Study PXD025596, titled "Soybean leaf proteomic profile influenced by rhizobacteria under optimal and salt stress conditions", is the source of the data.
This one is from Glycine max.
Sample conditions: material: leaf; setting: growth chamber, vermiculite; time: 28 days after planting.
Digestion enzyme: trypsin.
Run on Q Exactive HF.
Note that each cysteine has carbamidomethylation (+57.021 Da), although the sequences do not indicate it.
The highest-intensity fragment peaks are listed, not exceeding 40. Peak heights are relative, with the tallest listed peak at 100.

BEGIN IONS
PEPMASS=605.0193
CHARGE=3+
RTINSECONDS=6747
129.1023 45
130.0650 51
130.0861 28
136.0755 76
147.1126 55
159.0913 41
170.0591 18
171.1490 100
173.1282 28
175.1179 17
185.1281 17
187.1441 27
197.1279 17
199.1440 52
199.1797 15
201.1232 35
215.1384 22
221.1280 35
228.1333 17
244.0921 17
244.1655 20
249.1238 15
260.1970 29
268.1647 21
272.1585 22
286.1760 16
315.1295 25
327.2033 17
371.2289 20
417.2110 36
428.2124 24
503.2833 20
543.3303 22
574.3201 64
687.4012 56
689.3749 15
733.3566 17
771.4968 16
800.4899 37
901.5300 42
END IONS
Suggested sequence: VVSLAAGSNITLLADQIK
Posterior probability: 0.99
Elemental formula: C80H141N21O26
Calculated monoisotopic mass: 1812.0357 Da
Error: +0.2 ppm
Explained intensity: 67%
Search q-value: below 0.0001
Neutral mass: 1812.036 Da
Annotation: [(147.1126, "y1"), (260.1970, "y2"), (503.2833, "y4"), (574.3201, "y5"), (687.4012, "y6"), (800.4899, "y7"), (901.5300, "y8"), (199.1440, "b2"), (286.1760, "b3"), (129.1023, "y1-H2O"), (130.0861, "y1-NH3"), (371.2289, "y3-NH3"), (268.1647, "b3-H2O"), (171.1490, "a2"), (173.1282, "int(SL-CO)"), (185.1281, "int(LA)"), (187.1441, "int(IT-CO)"), (197.1279, "int(IT-H2O)"), (201.1232, "int(SL)"), (215.1384, "int(IT)"), (228.1333, "int(NI)"), (244.0921, "int(DQ)"), (272.1585, "int(SLA)"), (315.1295, "int(ADQ)"), (428.2124, "int(LADQ)")]